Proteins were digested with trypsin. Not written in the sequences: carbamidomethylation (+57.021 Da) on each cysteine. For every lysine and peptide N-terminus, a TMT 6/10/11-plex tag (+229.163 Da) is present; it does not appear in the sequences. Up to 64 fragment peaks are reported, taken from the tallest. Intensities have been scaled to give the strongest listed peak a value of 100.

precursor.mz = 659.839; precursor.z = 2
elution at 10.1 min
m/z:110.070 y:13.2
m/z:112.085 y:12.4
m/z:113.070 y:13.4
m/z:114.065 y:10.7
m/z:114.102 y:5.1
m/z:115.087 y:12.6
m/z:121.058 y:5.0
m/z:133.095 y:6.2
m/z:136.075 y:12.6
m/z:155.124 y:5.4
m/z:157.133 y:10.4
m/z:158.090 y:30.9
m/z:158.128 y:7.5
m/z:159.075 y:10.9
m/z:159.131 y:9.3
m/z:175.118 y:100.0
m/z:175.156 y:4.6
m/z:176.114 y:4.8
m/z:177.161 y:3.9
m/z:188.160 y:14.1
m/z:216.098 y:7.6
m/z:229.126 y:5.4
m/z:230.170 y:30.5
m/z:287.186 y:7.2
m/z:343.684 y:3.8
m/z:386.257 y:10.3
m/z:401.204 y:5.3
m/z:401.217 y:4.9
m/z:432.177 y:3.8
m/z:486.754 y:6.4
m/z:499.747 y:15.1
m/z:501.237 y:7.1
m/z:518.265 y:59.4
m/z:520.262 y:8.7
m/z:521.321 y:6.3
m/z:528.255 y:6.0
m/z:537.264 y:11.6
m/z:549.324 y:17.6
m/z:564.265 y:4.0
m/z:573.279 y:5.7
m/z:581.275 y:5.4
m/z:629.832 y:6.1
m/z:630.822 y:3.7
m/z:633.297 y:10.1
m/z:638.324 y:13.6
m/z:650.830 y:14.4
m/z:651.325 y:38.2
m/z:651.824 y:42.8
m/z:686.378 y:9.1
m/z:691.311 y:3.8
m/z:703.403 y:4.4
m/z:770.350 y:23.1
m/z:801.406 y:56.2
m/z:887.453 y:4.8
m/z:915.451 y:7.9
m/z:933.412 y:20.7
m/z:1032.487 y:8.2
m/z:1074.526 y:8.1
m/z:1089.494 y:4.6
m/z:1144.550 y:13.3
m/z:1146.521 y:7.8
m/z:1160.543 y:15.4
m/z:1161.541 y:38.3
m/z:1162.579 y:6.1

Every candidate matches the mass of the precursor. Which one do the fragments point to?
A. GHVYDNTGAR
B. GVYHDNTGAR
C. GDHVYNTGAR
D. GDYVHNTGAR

Option B. Totals of matched b and y ions: 11 for A, 15 for B, 9 for C and 9 for D.

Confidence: 99%
Marked peaks: [(175.118, "y(1)"), (518.265, "y(5)"), (633.297, "y(6)"), (770.350, "y(7)"), (933.412, "y(8)"), (1032.487, "y(9)"), (287.186, "b(1)"), (386.257, "b(2)"), (549.324, "b(3)"), (686.378, "b(4)"), (801.406, "b(5)"), (401.204, "b(5) 2+"), (915.451, "b(6)"), (537.264, "b(8) 2+"), (1144.550, "b(9)"), (158.090, "y(1)-NH3"), (229.126, "y(2)-NH3"), (501.237, "y(5)-NH3"), (499.747, "b(7)-H2O 2+"), (528.255, "b(8)-H2O 2+"), (564.265, "b(9)-NH3 2+"), (521.321, "a(3)"), (887.453, "a(6)"), (650.830, "precursor-H2O 2+"), (651.325, "precursor-NH3 2+"), (159.075, "internal-TG"), (216.098, "internal-NT"), (110.070, "immonium H"), (112.085, "immonium R-NH3"), (136.075, "immonium Y"), (230.170, "whole tag"), (651.824, "precursor-NH3 2+ isotope")]